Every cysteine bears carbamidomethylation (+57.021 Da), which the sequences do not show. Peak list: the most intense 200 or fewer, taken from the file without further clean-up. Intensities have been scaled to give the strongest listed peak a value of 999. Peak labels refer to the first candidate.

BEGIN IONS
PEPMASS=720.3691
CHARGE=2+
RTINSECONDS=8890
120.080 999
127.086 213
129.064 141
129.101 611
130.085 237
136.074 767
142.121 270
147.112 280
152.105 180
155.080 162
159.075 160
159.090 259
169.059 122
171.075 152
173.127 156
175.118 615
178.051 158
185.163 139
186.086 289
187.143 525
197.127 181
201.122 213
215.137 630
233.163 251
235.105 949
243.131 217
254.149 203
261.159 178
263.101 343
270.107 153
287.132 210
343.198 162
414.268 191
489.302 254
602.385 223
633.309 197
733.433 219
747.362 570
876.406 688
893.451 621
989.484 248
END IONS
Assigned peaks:
mz,ion
147.112,y1 +K
489.302,y4 +QTL
602.385,y5 +I
733.433,y6 +M
893.451,y7 +C
215.137,b2 +LT
129.101,y1-H2O
130.085,y1-NH3
197.127,b2-H2O
254.149,b3-H2O
187.143,a2
287.132,internal TGQ
343.198,internal IQT
120.080,Imm-F
Peptide matches:
1. LTGQFCMIQTLK, probability 0.99
Mods: only the fixed ones | Molecular formula: C63H106N16O18S2 | Error: -5.3 ppm

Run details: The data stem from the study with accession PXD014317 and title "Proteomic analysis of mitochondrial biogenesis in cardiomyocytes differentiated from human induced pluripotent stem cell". The study's record names Homo sapiens and Mus musculus. The sample: material: iPSC-derived cardiomyocytes; time: day 115 of differentiation; extract: mitochondria-enriched protein extract. Peptides were produced with trypsin as the protease. The instrument was Q Exactive.